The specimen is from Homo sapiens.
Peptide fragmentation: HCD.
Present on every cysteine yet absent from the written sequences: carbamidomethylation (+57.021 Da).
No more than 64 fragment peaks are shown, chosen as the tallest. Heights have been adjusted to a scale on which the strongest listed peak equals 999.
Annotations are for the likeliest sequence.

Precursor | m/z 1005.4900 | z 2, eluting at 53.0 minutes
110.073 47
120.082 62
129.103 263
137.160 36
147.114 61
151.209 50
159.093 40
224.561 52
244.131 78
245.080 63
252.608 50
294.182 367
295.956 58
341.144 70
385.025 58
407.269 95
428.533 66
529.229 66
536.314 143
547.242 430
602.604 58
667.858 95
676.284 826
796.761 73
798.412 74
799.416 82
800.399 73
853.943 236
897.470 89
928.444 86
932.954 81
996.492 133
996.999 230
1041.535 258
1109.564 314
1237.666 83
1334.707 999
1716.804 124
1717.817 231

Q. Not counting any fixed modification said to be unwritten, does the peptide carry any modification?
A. No, nothing to report.

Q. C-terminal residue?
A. Lysine, K.

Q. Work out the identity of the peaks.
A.
147.11 y1 +K
294.18 y2 +F
407.27 y3 +L
536.31 y4 +E
798.41 y6 +FD
897.47 y7 +V
1237.67 y10 +PKD
1334.71 y11 +P
667.86 y11 2+
853.94 y14 2+ +KDE
547.24 b5
676.28 b6 +E
1716.80 b15
129.10 y1-H2O
529.23 b5-H2O
996.49 prec-H2O 2+
244.13 internal-DK
245.08 internal-DE
120.08 Imm-F
997.00 prec-H2O 2+ isotope
1717.82 b15 isotope

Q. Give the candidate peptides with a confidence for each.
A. STDKDEPPKDVFDELFK [fairly high, 90%]

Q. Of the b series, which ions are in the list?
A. b5, b6 and b15.

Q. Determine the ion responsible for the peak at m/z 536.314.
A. The m/z 536.314 peak is y4, meaning the last 4 residues (ELFK), charge 1+.

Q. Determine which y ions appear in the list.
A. y1, y2, y3, y4, y6, y7, y10, y11 and y14.

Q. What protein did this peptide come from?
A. Gamma-parvin (PARVG, Q9HBI0), residues 187 to 203.